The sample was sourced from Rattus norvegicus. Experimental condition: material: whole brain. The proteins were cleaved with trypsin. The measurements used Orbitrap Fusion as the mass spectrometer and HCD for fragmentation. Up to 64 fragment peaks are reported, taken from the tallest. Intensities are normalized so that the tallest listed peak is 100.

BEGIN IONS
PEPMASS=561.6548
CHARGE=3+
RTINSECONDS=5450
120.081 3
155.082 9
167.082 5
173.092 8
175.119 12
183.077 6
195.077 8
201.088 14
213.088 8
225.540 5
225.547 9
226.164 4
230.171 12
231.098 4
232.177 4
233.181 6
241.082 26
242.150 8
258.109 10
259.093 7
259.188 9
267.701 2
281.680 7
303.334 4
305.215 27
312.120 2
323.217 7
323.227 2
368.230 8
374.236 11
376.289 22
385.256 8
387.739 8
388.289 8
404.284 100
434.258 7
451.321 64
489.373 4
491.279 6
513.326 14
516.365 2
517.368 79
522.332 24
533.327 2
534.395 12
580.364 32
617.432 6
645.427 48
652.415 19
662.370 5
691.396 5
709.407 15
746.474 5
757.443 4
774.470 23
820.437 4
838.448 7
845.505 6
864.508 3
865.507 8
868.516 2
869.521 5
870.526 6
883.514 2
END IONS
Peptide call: [+304.2071]-VLQEAEEEK[+304.2071] - almost certain, 99%
Elemental formula: C61[13C]14H125N13[15N]4O25
Monoisotopic mass: 1681.9384 Da
Bond coverage: 8 of 8
Organism: Rattus norvegicus
Neutral mass: 1681.943 Da
Residues whose order the peaks leave open: none
Ion assignments: 173.09 (internal EA-CO) | 183.08 (internal EA-H2O) | 201.09 (internal EA) | 226.16 (y1^2) | 231.10 (internal EE-CO) | 241.08 (internal EE-H2O) | 242.15 (internal LQ) | 258.11 (internal QE) | 259.09 (internal EE) | 281.68 (y2-H2O^2) | 305.22 (whole tag) | 376.29 (a1) | 404.28 (b1) | 451.32 (y1) | 489.37 (a2) | 517.37 (b2) | 580.36 (y2) | 617.43 (a3) | 645.43 (b3) | 691.40 (y3-H2O) | 709.41 (y3) | 746.47 (a4) | 757.44 (b4-NH3) | 774.47 (b4) | 820.44 (y4-H2O) | 838.45 (y4) | 845.51 (b5)